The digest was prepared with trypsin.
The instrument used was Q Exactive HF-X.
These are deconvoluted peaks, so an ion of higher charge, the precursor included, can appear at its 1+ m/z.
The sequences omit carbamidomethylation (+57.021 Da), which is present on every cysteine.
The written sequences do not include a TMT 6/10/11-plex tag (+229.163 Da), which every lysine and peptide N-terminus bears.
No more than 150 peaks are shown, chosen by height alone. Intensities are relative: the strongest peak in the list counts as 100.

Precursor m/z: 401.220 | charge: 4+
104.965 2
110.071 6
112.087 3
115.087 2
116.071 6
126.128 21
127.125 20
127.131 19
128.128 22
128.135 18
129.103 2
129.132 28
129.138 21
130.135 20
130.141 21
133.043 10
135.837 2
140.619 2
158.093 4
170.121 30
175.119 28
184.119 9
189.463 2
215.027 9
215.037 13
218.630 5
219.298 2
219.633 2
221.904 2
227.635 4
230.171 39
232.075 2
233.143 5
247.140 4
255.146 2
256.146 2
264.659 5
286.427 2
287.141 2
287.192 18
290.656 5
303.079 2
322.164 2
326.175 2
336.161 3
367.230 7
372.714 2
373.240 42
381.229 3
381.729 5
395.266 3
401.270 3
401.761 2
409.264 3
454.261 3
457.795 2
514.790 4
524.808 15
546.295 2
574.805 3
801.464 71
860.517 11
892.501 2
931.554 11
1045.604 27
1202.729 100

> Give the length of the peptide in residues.
Its length is 10 residues.

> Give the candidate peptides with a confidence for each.
HSGCAVNKDR
Estimated confidence: near certain, 99%

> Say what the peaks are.
y(1) +R 175.119, y(4)^2 +NKD 381.229, y(5) +V 860.517, y(6) +A 931.554, y(7)^2 +C 546.295, y(8)^2 +G 574.805, b(1) +H 367.230, b(1)^2 184.119, b(2) +S 454.261, b(2)^2 227.635, b(3)^2 +G 256.146, b(4)^2 +C 336.161, y(1)-NH3 158.093, y(4)-NH3^2 372.714, b(2)-H2O^2 218.630, b(3)-H2O^2 247.140, Imm-H 110.071, Imm-R-NH3 112.087, Imm-C(cam) 133.043, whole tag 230.171, reporter 126.128, reporter 127.125, reporter 127.131, reporter 128.128, reporter 128.135, reporter 129.132, reporter 129.138, reporter 130.135, reporter 130.141

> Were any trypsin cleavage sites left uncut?
The missed-cleavage count is 1, with no cut after K8.